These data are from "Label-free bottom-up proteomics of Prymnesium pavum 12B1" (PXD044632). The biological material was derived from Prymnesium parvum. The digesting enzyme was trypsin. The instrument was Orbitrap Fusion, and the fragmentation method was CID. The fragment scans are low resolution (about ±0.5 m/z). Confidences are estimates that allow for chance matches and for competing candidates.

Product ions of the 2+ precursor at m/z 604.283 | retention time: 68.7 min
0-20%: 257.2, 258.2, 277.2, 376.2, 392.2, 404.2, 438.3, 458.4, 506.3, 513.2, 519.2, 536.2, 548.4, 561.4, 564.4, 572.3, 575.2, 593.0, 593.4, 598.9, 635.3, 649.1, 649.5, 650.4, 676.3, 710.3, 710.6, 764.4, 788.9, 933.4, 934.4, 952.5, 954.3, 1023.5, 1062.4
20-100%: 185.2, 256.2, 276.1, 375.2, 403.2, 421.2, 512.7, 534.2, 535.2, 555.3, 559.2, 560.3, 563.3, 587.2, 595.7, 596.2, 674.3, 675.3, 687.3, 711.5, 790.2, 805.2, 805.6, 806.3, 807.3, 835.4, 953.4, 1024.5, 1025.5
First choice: LAAFMDPADEK (0.99)
Modified residues: none
Molecular formula: C53H82N12O18S
Monoisotopic mass: 1206.5591 Da
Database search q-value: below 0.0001
Source protein: GH16 domain-containing protein (AB1Y20_003071, A0AB34JCJ9)
Protein positions: 309-319
Measured neutral mass: 1206.551 Da
Fragment ions: a4 = 375.2; y9 2+ = 512.7; y6 = 674.3; y5 = 559.2; y7 = 805.2; b2 = 185.2; b5 = 534.2; b3 = 256.2; b4 or y7 2+ = 403.2; y2 = 276.1; y8-H2O = 934.4; y8 = 952.5; y9 = 1023.5; a5 = 506.3